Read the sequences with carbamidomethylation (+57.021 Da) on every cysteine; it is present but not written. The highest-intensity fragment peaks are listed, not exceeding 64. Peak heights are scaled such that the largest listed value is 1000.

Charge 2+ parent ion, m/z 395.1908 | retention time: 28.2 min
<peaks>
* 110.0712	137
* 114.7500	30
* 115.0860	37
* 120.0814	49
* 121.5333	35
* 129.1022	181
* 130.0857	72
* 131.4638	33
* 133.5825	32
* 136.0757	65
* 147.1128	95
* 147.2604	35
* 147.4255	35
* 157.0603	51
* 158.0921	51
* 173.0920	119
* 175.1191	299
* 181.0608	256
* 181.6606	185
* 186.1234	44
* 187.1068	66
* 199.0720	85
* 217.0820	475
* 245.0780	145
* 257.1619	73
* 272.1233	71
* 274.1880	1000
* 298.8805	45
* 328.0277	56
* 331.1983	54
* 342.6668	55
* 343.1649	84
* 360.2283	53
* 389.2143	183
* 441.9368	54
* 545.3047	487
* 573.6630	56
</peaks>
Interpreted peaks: 175.1191 = y1+ +R; 274.1880 = y2+ +V; 389.2143 = y3+ +D; 545.3047 = y5+ +GV; 245.0780 = b2+ +DE; 158.0921 = y1-NH3+; 257.1619 = y2-NH3+; 217.0820 = a2+; 272.1233 = int. GVD
Candidates, best first: {"DEGVDVR": 0.85}
Calculated mass: 788.3664 Da; Bond coverage: 4 of 6; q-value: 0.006; From protein: Ferredoxin reductase (Rv0688, P95034); Residues: 208-214; Organism: Mycobacterium tuberculosis; Stretches of unproven order: D1-E2, G3-V4

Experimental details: Sample species: Mycobacterium tuberculosis H37Rv. The digestion used trypsin. Mass spectrometer used: Orbitrap Eclipse.